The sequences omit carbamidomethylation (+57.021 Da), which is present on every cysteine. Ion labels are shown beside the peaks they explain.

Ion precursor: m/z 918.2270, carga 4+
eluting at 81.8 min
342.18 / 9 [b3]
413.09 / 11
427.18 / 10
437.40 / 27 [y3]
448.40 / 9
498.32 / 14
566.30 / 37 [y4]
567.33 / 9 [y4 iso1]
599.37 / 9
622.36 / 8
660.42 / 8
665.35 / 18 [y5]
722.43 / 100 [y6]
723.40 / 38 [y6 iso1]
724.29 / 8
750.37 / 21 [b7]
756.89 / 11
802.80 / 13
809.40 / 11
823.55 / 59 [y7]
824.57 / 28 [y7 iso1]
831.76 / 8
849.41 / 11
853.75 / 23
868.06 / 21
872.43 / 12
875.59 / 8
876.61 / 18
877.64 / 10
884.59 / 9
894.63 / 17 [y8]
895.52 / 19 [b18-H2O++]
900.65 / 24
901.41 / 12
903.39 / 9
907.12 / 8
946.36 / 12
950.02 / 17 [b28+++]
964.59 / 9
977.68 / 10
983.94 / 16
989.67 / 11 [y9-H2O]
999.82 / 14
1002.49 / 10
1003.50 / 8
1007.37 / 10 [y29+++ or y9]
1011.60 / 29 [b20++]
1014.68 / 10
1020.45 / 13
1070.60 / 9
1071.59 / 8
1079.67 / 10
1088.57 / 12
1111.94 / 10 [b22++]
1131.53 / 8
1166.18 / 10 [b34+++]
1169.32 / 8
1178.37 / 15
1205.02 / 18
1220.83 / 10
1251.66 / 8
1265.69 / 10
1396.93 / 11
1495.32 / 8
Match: NARPIVVDATVYHN(deam)AGAGDVAELAWAIATGVEYVR - 35%; NARPIVVDATVYHNAGAGDVAELAWAIATGVEYVR as its M+1 isotope - 25%; N(deam)ARPIVVDATVYHNAGAGDVAELAWAIATGVEYVR - 15%
Observed mass: 3668.879 Da

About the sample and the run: Species: Cutibacterium granulosum DSM 20700. The proteins were cleaved with trypsin. For these measurements the instrument was Orbitrap Fusion Lumos and fragmentation was done by CID. Fragment m/z values are accurate only to about 0.5.